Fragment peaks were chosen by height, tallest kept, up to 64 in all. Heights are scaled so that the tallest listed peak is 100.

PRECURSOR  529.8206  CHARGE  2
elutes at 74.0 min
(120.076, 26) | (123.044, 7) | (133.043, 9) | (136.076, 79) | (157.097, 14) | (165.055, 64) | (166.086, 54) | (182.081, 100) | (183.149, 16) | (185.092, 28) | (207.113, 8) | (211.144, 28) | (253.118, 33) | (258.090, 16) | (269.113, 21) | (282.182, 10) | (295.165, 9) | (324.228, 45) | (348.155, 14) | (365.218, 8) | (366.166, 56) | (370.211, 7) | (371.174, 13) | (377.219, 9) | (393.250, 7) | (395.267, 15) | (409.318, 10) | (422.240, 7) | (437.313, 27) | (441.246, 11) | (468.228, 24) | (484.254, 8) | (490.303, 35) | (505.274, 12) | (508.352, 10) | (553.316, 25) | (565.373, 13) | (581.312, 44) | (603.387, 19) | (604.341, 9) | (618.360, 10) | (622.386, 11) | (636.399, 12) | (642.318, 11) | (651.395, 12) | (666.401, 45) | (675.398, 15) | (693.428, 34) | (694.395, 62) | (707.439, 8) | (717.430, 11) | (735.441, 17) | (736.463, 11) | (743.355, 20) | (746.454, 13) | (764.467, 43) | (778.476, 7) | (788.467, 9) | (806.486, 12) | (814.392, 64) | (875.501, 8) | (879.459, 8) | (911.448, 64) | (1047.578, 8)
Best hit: APLLLGAGAIY
Confidence: firm
Alternative assignments: -
Modified residues: none | Chemical formula: C51H83N11O13 | Theoretical neutral mass: 1057.6172 Da | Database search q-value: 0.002 | Residues the ladder does not order: A1-L3
Peak identities: 136.076 is Imm-Y; 182.081 is y1; 282.182 is b3; 295.165 is y2; 324.228 is internal PLL; 395.267 is b4; 437.313 is internal PLLL; 508.352 is b5; 565.373 is b6; 636.399 is b7; 693.428 is b8; 746.454 is b9-H2O; 764.467 is b9

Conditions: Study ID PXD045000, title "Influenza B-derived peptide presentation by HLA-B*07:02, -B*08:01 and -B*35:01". Source organism: Homo sapiens. The sample: strain: C1R.B*35:01; material: B-lymphoblastoid cells; genotype: transfected with HLA-B*35:01; treatment: uninfected; extract: HLA class I peptides immunopurified with W6/32 antibody; fraction: pool 3. The peptides were not produced by a protease digestion step. Acquisition instrument: Q Exactive.